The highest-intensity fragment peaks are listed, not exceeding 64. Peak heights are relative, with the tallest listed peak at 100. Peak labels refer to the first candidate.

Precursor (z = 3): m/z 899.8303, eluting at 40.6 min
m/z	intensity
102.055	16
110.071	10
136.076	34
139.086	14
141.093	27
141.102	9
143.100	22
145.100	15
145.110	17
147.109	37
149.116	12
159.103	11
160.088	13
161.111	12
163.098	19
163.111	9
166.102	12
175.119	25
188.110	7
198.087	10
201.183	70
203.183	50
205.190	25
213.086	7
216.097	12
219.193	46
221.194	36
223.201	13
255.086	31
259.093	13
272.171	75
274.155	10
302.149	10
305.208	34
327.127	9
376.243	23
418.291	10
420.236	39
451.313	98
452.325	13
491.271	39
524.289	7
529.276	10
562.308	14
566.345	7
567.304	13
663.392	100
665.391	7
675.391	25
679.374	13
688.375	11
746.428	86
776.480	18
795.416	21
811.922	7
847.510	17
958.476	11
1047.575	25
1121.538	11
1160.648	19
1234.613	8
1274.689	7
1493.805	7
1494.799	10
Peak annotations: y1 (451.31); y2 (566.35); y3 (663.39); y4 (776.48); y5 (847.51); b1 (376.24); b2 (491.27); b3 (562.31); b4 (675.39); b5 (746.43); b8 (1047.58); b9 (1160.65); b10 (1274.69); internal-PGF (302.15); internal-PGFIN (529.28); immonium E (102.06); intact tag (305.21)
Ranking: {"[iTRAQ8plex]-AN[Deamidated]AIAPGFINTEMTLAIPDK[iTRAQ8plex] isolated at M+1": "90%"}
Intensity explained: 38% | Source protein: PHA-specific acetoacetyl-CoA reductase (phaB, B0JWU0) | Residues: 170-189

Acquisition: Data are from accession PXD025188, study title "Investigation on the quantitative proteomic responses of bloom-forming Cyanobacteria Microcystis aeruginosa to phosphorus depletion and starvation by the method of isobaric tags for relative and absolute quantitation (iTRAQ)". Sample origin: Microcystis aeruginosa. Sample details: strain: FACHB-905; material: cells; medium: BG-11 with varied phosphorus; time: 7 days; mixed conditions: phosphorus 5.4 mg/L (2 replicates), 0.054 mg/L (3 replicates), 0 mg/L (3 replicates); fraction: SCX fraction 6. Proteins were subjected to digestion with trypsin. The instrument was Q Exactive HF, and the fragmentation method was HCD.